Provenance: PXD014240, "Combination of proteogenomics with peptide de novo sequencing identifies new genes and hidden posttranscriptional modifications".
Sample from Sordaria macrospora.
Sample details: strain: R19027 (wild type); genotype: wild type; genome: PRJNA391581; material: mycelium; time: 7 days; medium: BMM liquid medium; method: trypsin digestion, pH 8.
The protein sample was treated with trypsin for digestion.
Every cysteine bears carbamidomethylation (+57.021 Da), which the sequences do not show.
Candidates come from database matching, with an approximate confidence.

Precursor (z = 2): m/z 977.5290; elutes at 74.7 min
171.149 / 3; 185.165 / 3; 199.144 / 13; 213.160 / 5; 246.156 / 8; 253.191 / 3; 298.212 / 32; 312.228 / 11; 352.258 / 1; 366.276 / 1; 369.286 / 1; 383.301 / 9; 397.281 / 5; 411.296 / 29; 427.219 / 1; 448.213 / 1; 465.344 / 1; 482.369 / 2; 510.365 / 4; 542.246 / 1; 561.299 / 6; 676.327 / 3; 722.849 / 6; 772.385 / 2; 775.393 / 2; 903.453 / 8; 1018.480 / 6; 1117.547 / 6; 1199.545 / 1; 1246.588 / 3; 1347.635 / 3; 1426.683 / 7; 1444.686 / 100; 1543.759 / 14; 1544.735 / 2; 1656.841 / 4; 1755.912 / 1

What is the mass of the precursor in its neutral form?
In daltons, 1953.043, from (m/z − 1.00728) × 2.

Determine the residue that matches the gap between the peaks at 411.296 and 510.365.
The difference is 99.069, which corresponds to valine (V), residue mass 99.068.

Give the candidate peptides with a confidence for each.
  VVVIVPTEVDQVDLSDAR [firm]

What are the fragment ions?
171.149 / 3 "a2"; 185.165 / 3 "internal VI-CO"; 199.144 / 13 "b2"; 213.160 / 5 "internal VI"; 246.156 / 8 "y2"; 253.191 / 3 "n/a"; 298.212 / 32 "b3"; 312.228 / 11 "internal VVI"; 352.258 / 1 "n/a"; 366.276 / 1 "n/a"; 369.286 / 1 "n/a"; 383.301 / 9 "a4"; 397.281 / 5 "n/a"; 411.296 / 29 "b4"; 427.219 / 1 "internal VPTE"; 448.213 / 1 "y4"; 465.344 / 1 "n/a"; 482.369 / 2 "a5"; 510.365 / 4 "b5"; 542.246 / 1 "internal PTEVD"; 561.299 / 6 "y5"; 676.327 / 3 "y6"; 722.849 / 6 "y13^2"; 772.385 / 2 "y14^2"; 775.393 / 2 "y7"; 903.453 / 8 "y8"; 1018.480 / 6 "y9"; 1117.547 / 6 "y10"; 1199.545 / 1 "n/a"; 1246.588 / 3 "y11"; 1347.635 / 3 "y12"; 1426.683 / 7 "y13-H2O"; 1444.686 / 100 "y13"; 1543.759 / 14 "y14"; 1544.735 / 2 "n/a"; 1656.841 / 4 "y15"; 1755.912 / 1 "y16"

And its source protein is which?
Pyridoxamine 5'-phosphate oxidase Alr4036 family FMN-binding domain-containing protein (SMACR_01683, A0A8S9A4L1), residues 355 to 372.

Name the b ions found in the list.
b2, b3, b4 and b5.

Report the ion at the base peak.
The ion y13 accounts for m/z 1444.686: the last 13 residues (PTEVDQVDLSDAR), charge 1+.

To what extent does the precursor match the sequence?
The m/z should be 977.5282 in theory, so the error is +0.8 ppm.